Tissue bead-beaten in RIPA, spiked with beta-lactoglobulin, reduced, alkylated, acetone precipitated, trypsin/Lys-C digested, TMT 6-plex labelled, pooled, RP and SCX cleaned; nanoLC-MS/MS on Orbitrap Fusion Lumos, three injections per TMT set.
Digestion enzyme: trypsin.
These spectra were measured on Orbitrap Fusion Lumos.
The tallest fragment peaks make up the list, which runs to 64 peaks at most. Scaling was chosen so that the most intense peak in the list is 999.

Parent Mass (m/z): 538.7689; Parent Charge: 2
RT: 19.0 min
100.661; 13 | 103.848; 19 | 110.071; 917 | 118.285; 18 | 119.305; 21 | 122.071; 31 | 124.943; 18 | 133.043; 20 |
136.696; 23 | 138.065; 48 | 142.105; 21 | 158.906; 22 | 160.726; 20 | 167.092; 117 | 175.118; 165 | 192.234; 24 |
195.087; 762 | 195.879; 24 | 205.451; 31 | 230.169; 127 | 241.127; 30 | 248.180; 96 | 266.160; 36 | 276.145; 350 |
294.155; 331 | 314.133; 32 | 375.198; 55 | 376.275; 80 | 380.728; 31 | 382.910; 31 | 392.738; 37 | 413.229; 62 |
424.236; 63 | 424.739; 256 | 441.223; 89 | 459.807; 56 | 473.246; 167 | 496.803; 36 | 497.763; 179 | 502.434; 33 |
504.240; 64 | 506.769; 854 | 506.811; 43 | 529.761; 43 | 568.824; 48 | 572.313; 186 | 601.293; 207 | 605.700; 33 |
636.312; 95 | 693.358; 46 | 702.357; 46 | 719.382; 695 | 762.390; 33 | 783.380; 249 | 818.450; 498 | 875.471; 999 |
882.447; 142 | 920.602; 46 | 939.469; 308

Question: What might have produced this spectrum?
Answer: HGVFVGSAM(ox)R
Match probability: 99%
Other candidates: -

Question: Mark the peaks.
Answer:
Imm-H 110.071
a2+ 167.092
y1+ 175.118
b2+ 195.087
a3+ 266.160
b3-H2O+ 276.145
b3+ 294.155
a4+ 413.229
b4+ 441.223
y5-CH4SO+ 473.246
parent-CH4SO++ 506.769
parent-H2O++ 529.761
y6-CH4SO+ 572.313
y6+ 636.312
y7-CH4SO+ 719.382
y7+ 783.380
y8-CH4SO+ 818.450
y9-CH4SO+ 875.471
y8+ 882.447
y9+ 939.469